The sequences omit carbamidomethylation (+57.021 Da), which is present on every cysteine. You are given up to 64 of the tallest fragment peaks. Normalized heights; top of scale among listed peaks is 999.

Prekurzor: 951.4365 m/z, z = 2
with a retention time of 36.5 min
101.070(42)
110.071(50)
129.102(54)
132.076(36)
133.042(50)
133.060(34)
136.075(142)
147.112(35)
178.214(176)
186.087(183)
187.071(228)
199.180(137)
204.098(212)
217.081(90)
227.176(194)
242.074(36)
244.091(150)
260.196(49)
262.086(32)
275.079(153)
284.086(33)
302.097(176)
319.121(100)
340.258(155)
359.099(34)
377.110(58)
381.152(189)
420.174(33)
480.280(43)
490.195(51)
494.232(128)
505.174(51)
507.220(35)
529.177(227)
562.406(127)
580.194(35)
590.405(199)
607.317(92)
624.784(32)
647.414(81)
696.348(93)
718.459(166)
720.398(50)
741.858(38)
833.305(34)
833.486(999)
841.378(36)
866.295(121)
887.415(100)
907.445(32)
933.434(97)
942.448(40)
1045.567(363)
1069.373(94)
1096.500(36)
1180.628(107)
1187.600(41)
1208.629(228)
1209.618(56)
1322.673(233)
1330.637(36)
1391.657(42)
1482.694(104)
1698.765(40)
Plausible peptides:
1. LLLLHGADPDYNCTDQG, firm, 99%
Chemical formula: C81H124N22O29S | Share of listed intensity explained: 76% | Cleavages seen: 12 of 16 | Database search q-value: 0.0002 | Observed mass: 1900.858 Da | Stretches of unproven order: L4-H5, P9-D10, Q16-G17
Assignments:
101.070(42) Imm-Q
110.071(50) Imm-H
129.102(54) ?
132.076(36) ?
133.042(50) Imm-C(cam)
133.060(34) ?
136.075(142) Imm-Y
147.112(35) ?
178.214(176) ?
186.087(183) y(2)-H2O
187.071(228) y(2)-NH3
199.180(137) a(2)
204.098(212) y(2)
217.081(90) int TD
227.176(194) b(2)
242.074(36) ?
244.091(150) int DQ
260.196(49) ?
262.086(32) int CT
275.079(153) int NC
284.086(33) ?
302.097(176) y(3)-NH3
319.121(100) y(3)
340.258(155) b(3)
359.099(34) int CTD-H2O
377.110(58) int CTD
381.152(189) int HGAD
420.174(33) y(4)
480.280(43) ?
490.195(51) int PDYN
494.232(128) ?
505.174(51) int CTDQ
507.220(35) ?
529.177(227) ?
562.406(127) a(5)
580.194(35) y(5)
590.405(199) b(5)
607.317(92) ?
624.784(32) ?
647.414(81) b(6)
696.348(93) ?
718.459(166) b(7)
720.398(50) ?
741.858(38) b(13)++
833.305(34) ?
833.486(999) b(8)
841.378(36) b(15)-NH3++
866.295(121) ?
887.415(100) ?
907.445(32) ?
933.434(97) ?
942.448(40) prec-H2O++
1045.567(363) b(10)
1069.373(94) y(9)
1096.500(36) ?
1180.628(107) a(11)
1187.600(41) ?
1208.629(228) b(11)
1209.618(56) b(11) isotope
1322.673(233) b(12)
1330.637(36) ?
1391.657(42) ?
1482.694(104) b(13)
1698.765(40) b(15)

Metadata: Recorded for this sample: run type: standard; material: synthetic tryptic peptide pool. Peptides were fragmented with HCD and the spectra were recorded on Orbitrap Fusion ETD. The sample consists of synthetic peptides.